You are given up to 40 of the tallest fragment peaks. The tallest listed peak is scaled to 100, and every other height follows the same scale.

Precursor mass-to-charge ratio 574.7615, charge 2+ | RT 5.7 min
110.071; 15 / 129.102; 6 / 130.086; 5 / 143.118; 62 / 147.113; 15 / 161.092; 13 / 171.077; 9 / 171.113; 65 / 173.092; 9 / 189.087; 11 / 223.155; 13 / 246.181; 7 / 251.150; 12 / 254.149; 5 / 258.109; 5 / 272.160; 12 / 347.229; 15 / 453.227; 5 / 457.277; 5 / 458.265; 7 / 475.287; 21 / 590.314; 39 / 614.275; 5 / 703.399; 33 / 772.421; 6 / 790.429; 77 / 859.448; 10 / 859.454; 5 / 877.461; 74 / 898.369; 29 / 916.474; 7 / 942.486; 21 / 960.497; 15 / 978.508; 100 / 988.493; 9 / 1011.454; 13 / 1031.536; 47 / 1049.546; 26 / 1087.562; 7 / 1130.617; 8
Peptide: HLSNEDMFR
Probability correct: 90%
Modified residues: none | Calculated mass: 1147.5080 Da | Precursor mass error: +0.4 ppm | Share of listed intensity explained: 10% | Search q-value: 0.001 | Neutral mass: 1147.508 Da | Order not shown by the fragments: S3-D6, M7-R9
Peak identities:
  110.071 immonium H
  223.155 a(2)
  251.150 b(2)
  453.227 y(3)
  898.369 y(7)
  1011.454 y(8)

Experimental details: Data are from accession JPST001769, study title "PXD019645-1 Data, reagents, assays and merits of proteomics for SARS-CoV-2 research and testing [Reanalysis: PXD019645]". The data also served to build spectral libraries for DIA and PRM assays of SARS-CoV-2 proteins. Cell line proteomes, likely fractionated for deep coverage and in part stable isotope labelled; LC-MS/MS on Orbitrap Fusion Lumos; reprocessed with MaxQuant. Digested with trypsin. Mass spectrometer: Orbitrap Fusion Lumos.